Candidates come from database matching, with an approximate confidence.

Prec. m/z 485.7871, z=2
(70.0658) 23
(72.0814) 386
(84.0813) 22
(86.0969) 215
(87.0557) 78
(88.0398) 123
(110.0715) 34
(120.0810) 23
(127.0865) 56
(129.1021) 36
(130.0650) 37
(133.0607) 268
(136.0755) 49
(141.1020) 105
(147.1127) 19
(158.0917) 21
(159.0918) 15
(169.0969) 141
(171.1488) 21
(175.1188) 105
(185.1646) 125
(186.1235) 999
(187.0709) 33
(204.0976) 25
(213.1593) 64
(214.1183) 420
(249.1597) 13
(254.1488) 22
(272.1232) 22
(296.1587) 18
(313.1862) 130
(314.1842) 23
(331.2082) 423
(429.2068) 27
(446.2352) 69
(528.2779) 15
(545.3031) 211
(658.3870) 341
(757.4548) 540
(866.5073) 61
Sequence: NVVIVDGVR [very strong]
Modified residues: none
Elemental formula: C42H75N13O13
Theoretical neutral mass: 969.5607 Da
Precursor mass error: -1.1 ppm
Intensity explained: 81%
Bond coverage: 6 of 8
Measured neutral mass: 969.560 Da
Order taken from the database: N1-V2, G7-V8
Peak assignments: y1 +R = 175.1188, y3 +GV = 331.2082, y4 +D = 446.2352, y5 +V = 545.3031, y6 +I = 658.3870, y7 +V = 757.4548, b2 +NV = 214.1183, b3 +V = 313.1862, y1-NH3 = 158.0917, y3-NH3 = 314.1842, y4-NH3 = 429.2068, y5-NH3 = 528.2779, b3-NH3 = 296.1587, a1 = 87.0557, a2 = 186.1235, int VI-CO = 185.1646, int VI = 213.1593, int VDG = 272.1232, imm. V = 72.0814, imm. L/I = 86.0969, imm. D = 88.0398

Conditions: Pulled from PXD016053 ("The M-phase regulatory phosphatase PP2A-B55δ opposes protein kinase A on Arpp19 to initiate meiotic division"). Sample source (organism): Xenopus laevis. Proteins were subjected to digestion with trypsin. Mass spectrometer: Q Exactive Plus.